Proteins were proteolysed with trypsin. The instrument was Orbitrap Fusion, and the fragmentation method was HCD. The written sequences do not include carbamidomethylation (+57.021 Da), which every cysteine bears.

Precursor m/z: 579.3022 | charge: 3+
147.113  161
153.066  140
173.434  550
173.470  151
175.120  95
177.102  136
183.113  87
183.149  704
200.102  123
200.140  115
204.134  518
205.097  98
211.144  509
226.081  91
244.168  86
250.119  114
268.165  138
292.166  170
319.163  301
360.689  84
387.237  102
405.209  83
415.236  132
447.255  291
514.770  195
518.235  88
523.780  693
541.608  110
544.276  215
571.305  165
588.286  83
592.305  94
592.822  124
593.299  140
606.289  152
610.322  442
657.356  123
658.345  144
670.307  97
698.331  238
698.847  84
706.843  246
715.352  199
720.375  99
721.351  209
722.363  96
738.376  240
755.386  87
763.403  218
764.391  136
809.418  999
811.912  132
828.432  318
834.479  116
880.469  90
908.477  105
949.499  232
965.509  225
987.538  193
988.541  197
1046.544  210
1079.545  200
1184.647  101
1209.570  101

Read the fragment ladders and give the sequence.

Taking the precursor at m/z 579.3022 with its charge of 3+, we get a neutral mass of 1734.885 Da.

Stepping through the y ions from the C-terminus, beginning from water plus a proton (19.018):
y1 147.113: +128.095 = K
y2 204.134: +57.021 = G
y3 319.163: +115.029 = D
y4 447.255: +128.092 = K
y5 610.322: +163.067 = Y
y6 738.376: +128.054 = Q
y7 809.418: +71.042 = A
y8 908.477: +99.059 = V
y9 965.509: +57.032 = G
y10 1079.545: +114.036 = N
Last y -> MH+ (whole peptide): 656.35 = a stretch of undetermined residues

b ladder from the N-terminus, baseline proton = 1.007:
b2 211.144: +210.137 = tentatively L/I + P, order unknown
b 657.356: +446.212 = a stretch of undetermined residues
b 828.432: +171.076 = tentatively G + N, order unknown

Partial sequence: {210.137}{446.212}NGVAQYKDGK.

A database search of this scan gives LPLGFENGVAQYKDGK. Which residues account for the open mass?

- LP: calculated 210.137, observed 210.137
- LGFE: calculated 446.217, observed 446.212
The peptide's calculated mass is 1734.894 Da.

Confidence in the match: probable
Annotation: 147.113: y1, 177.102: internal-GF-28, 183.149: a2, 200.102: internal-AQ, 204.134: y2, 205.097: internal-GF, 211.144: b2, 268.165: internal-PLG, 292.166: internal-YK, 319.163: y3, 360.689: y6-18^2+, 405.209: y7^2+, 415.236: internal-PLGF, 447.255: y4, 541.608: y15^3+, 544.276: internal-PLGFE, 592.305: y5-18, 593.299: y5-17, 610.322: y5, 657.356: b6, 698.331: y13-17^2+, 706.843: y13^2+, 720.375: y6-18, 721.351: y6-17, 738.376: y6, 809.418: y7, 811.912: y15^2+, 828.432: b8, 908.477: y8, 965.509: y9, 1079.545: y10